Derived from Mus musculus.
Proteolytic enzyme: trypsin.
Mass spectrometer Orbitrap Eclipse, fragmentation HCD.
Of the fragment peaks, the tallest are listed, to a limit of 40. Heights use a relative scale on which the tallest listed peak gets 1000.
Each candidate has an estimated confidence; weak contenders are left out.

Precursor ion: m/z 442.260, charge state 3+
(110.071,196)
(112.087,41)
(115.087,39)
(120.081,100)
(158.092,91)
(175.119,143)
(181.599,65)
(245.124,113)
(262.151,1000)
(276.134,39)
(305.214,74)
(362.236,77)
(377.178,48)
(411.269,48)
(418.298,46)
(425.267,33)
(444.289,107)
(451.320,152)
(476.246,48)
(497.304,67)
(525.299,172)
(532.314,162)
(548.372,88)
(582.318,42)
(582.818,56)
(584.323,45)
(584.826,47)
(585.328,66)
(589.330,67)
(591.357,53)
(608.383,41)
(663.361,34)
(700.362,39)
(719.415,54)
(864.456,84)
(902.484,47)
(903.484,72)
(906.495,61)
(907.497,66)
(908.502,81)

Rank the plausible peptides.
  (tmtpro)-RFQLVDSR: near certain

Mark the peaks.
immonium R-NH3 = 112.087; immonium F = 120.081; y1-NH3 = 158.092; y1 = 175.119; y2-NH3 = 245.124; y2 = 262.151; FQ internal = 276.134; cleaved tag = 305.214; y3 = 377.178; b4^2 = 425.267; y4 = 476.246; b6^2 = 532.314; y5 = 589.330; b2-NH3 = 591.357; b2 = 608.383; y6-NH3 = 700.362; b3-NH3 = 719.415; y7 = 864.456